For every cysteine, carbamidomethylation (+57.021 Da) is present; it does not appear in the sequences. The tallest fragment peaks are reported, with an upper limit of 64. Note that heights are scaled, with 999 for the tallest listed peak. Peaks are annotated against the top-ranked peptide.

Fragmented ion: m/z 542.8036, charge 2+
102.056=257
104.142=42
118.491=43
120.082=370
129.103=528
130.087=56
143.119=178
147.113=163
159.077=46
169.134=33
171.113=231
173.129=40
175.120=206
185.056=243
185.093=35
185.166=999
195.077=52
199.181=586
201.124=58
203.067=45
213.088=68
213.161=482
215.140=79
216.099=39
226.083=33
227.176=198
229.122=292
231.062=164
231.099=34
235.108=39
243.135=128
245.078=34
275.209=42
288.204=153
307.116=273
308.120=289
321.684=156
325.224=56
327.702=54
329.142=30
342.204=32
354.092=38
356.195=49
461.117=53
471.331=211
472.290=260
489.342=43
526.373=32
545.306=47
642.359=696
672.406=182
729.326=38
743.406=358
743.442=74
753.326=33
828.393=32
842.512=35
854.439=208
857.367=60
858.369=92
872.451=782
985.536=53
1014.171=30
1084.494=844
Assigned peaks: 175.120 [y_1 +R], 288.204 [y_2 +I], 545.306 [y_4 +QE], 642.359 [y_5 +P], 321.684 [y_5^2], 743.406 [y_6 +T], 872.451 [y_7 +E], 985.536 [y_8 +L], 213.161 [b_2 +VL], 342.204 [b_3 +E], 854.439 [y_7-H2O], 185.166 [a_2], 102.056 [imm(E)]
Best match: VLETPQEIR (confidence 0.99)
Chemical formula: C47H81N13O16; Monoisotopic mass: 1083.5924 Da; Error: +0.2 ppm; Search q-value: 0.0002; From protein: RNA cytidine acetyltransferase (Nat10, Q8K224); Residues: 663-671; Order taken from the database: Q6-E7

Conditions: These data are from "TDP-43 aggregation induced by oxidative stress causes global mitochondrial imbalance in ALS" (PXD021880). Biological source: Mus musculus. The protease here was trypsin. Mass spectrometer: Q Exactive HF. Where isotope peaks gave a fragment's charge, it was converted to its singly charged m/z.